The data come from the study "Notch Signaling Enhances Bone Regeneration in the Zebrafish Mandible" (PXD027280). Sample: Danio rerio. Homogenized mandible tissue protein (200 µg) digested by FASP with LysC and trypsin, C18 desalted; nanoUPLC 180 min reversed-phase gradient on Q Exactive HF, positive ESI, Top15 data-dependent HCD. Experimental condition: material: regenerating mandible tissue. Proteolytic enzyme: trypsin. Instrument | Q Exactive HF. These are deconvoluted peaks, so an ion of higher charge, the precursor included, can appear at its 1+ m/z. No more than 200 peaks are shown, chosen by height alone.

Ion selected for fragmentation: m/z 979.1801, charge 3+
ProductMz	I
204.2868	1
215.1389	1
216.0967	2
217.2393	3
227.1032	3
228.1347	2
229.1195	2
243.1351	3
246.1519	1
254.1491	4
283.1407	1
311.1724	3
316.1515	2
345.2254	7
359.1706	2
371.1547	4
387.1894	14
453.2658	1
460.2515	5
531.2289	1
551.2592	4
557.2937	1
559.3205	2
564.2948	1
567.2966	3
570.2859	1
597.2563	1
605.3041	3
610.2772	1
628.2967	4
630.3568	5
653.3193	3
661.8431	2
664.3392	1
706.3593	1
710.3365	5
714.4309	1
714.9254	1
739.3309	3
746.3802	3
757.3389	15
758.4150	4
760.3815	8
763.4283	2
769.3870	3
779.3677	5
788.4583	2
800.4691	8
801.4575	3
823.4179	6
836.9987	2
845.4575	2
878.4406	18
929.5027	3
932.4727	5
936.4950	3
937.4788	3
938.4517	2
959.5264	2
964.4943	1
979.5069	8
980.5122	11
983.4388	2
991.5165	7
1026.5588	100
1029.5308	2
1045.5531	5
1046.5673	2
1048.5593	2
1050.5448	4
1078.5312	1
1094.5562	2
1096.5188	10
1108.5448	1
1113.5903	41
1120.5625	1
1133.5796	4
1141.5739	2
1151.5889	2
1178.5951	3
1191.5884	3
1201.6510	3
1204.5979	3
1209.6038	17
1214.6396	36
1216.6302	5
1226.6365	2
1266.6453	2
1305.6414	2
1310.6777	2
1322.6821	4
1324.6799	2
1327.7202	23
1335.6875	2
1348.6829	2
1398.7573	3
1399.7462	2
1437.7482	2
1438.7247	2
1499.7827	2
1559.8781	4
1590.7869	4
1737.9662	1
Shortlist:
1. ASLDPGSEPEIIINTALTSPEGLAVDVAR [firm]
Molecular formula: C127H211N33O46 | Monoisotopic mass: 2934.5186 Da | Precursor mass error: -0.0 ppm | Matched intensity: 63% | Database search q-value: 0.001 | Residues whose order the peaks leave open: A1-D4, G6-S7, P9-E10, N14-T15, G22-L23, A28-R29
Assignments:
m/z 215.1389: internal LT
m/z 216.0967: internal NT
m/z 227.1032: internal EP
m/z 228.1347: internal IN
m/z 229.1195: internal LD
m/z 243.1351: internal EI
m/z 246.1519: y2+
m/z 254.1491: b3-H2O+
m/z 316.1515: internal SLD
m/z 345.2254: y3+
m/z 371.1547: internal PGSE
m/z 387.1894: b4+
m/z 460.2515: y4+
m/z 557.2937: y11++
m/z 559.3205: y5+
m/z 597.2563: internal PGSEPE
m/z 610.2772: b7-H2O+
m/z 628.2967: b7+
m/z 630.3568: y6+
m/z 739.3309: b8-H2O+
m/z 757.3389: b8+
m/z 800.4691: y8+
m/z 929.5027: y9+
m/z 983.4388: b10+
m/z 1026.5588: y10+
m/z 1096.5188: b11+
m/z 1113.5903: y11+
m/z 1191.5884: b12-H2O+
m/z 1209.6038: b12+
m/z 1214.6396: y12+
m/z 1226.6365: y24++
m/z 1266.6453: y25-NH3++
m/z 1310.6777: y13-NH3+
m/z 1322.6821: b13+
m/z 1327.7202: y13+
m/z 1398.7573: y14+
m/z 1590.7869: b16-H2O+